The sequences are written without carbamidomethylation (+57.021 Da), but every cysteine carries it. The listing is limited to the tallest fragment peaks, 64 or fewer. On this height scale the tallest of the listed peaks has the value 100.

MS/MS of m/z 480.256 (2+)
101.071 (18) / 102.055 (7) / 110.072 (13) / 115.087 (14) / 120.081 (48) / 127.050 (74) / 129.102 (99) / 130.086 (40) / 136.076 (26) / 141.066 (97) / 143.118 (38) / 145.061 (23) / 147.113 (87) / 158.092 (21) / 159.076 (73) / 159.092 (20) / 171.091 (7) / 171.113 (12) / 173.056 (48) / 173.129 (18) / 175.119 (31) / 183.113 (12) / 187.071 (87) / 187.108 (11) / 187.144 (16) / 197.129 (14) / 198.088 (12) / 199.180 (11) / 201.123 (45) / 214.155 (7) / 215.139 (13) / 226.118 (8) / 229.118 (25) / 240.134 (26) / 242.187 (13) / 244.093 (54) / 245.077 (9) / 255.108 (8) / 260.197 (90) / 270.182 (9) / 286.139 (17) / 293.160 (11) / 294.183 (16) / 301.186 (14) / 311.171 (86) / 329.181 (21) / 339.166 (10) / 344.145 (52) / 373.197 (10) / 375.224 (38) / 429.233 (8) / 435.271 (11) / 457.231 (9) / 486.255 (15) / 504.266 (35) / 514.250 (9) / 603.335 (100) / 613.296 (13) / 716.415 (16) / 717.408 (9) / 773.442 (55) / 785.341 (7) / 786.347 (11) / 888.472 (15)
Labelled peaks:
147.113  y1+ +K
260.197  y2+ +L
375.224  y3+ +N(deam)
504.266  y4+ +E
603.335  y5+ +V
716.415  y6+ +L
773.442  y7+ +G
888.472  y8+ +D
187.071  b2+ +AD
244.093  b3+ +G
129.102  y1-H2O+
130.086  y1-NH3+
242.187  y2-H2O+
486.255  y4-H2O+
339.166  b4-H2O+
159.076  a2+
270.182  GLV internal
286.139  DGL internal
344.145  VEN(deam) internal
457.231  LVEN(deam) internal
102.055  immonium E
Call: ADGLVEN(deam)LK
Assignment confidence: 99%
Mods: deamidation on N7
Elemental formula: C41H70N10O16
Explained intensity: 49%
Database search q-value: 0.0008
Observed mass: 958.497 Da

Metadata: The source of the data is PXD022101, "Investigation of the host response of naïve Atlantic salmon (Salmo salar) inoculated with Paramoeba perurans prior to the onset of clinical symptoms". Source organism: Salmo salar. The sample: material: blood serum. Digestion: trypsin. Tandem mass spectra were obtained on Q Exactive by means of HCD fragmentation.